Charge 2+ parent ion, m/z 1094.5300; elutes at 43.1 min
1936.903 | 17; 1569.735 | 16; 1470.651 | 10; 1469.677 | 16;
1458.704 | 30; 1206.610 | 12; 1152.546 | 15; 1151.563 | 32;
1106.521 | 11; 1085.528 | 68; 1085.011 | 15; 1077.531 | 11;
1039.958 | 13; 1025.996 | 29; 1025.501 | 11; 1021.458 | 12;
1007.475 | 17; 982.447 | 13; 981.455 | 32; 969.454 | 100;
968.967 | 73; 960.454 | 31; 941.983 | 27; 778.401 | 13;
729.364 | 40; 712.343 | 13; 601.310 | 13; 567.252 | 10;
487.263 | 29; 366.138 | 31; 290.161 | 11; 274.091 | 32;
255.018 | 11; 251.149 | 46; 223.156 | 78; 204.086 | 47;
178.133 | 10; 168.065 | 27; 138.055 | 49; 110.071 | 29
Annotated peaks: 487.263: y4; 601.310: y5 +N; 729.364: y6 +Q; 981.455: y8 +HD; 1151.563: y10 +GL; 1569.735: y13 +TWM; 1936.903: y17; 968.967: y17^2; 1025.501: y18^2 +I; 251.149: b2 +HI; 1206.610: b11; 1458.704: b13 +HD; 712.343: y6-NH3; 1077.531: y9-NH3; 960.454: y17-NH3^2; 290.161: b3-H2O; 223.156: a2; 1085.011: precursor-H2O^2; 1085.528: precursor-NH3^2; 110.071: imm(H); 1025.996: y18^2 M+1
Peptide call: HIGPVNTWMGLHDQNGPWK as its M+1 isotope
Est. probability: 90%
Modified residues: none
Explained intensity: 58%
Measured neutral mass: 2187.045 Da (M+1 peak)
Residues the ladder does not order: G3-N6, T7-M9, G10-L11, H12-D13, G16-K19

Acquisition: Taxon: Homo sapiens. Peptides were fragmented with HCD.